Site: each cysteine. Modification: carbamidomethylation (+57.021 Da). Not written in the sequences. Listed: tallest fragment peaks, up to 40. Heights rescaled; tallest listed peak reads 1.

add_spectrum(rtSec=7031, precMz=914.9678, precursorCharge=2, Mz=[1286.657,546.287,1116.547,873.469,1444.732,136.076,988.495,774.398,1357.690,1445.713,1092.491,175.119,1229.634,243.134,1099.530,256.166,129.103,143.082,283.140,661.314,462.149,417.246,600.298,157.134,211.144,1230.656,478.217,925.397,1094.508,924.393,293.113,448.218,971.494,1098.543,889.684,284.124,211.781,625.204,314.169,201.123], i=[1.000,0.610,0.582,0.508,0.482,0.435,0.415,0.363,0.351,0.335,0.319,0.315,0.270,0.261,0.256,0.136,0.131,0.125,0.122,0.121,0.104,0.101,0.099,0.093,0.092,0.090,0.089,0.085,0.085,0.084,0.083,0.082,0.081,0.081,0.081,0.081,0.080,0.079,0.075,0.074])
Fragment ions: 143.082 (b2), 175.119 (y1), 243.134 (internal-LE), 256.166 (b3), 314.169 (internal-ALE), 417.246 (y3), 546.287 (y4), 600.298 (b7), 661.314 (y5), 774.398 (y6), 873.469 (y7), 988.495 (y8), 1098.543 (y9-H2O), 1099.530 (y9-NH3), 1116.547 (y9), 1229.634 (y10), 1286.657 (y11), 1357.690 (y12), 1444.732 (y13)
Suggested sequence: AALESAGIQDVLDELER (near certain)
Modified residues: none
Chemical formula: C77H129N21O30
Monoisotopic mass: 1827.9214 Da
Precursor error: -0.2 ppm
Bond coverage: 14 of 16
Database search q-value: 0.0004
Observed mass: 1827.921 Da
Order not shown by the fragments: L15-E16

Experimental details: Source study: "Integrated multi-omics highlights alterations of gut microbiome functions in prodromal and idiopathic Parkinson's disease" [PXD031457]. Experimental condition: organism: human gut metagenome; material: feces. For digestion, trypsin was used. The mass spectrometer was Q Exactive HF.